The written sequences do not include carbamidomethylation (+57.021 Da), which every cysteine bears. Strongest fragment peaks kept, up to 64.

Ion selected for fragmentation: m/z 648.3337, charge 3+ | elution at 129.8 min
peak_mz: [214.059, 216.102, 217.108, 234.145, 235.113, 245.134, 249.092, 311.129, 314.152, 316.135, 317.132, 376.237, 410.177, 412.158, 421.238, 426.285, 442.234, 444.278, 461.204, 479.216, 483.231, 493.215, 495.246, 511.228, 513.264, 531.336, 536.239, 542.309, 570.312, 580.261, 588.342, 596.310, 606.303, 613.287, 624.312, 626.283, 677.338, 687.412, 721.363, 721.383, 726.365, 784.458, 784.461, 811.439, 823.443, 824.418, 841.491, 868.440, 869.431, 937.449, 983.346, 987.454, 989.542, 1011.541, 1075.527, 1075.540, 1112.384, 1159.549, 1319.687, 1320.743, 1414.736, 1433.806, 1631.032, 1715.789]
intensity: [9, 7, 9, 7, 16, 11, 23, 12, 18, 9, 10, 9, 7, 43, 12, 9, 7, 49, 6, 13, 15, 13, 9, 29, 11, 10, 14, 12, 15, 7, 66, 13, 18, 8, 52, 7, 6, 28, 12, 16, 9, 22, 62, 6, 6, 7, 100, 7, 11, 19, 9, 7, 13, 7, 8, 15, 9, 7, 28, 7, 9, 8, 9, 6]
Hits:
1. TM[+15.9949]YVLPFSM[+15.9949]GPVGSPLSK (high)
Elemental formula: C88H139N19O26S2
Mass error: +10.9 ppm
Matched intensity: 56%
Bond coverage: 12 of 17
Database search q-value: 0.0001
Precursor neutral mass: 1941.979 Da
Explained peaks:
234.145: y2
249.092: b2
410.177: M[+15.9949]YV internal
412.158: b3
421.238: y9(2+)
444.278: y4
483.231: a4
493.215: b4-H2O
511.228: b4
588.342: y6
606.303: b5-H2O
624.312: b5
687.412: y7
721.363: b6
784.458: y8
841.491: y9
868.440: b7
937.449: b8-H2O
1075.540: y11
1159.549: b10
1319.687: y13
1414.736: y14-H2O

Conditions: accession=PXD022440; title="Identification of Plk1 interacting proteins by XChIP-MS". Species: Xenopus laevis. Experimental condition: material: chromatin immunoprecipitate from sperm nuclei replicated in egg extract; extract: formaldehyde cross-linked chromatin immunoprecipitation, in-gel tryptic digest. For digestion, trypsin was used. Source instrument: TripleTOF 4600.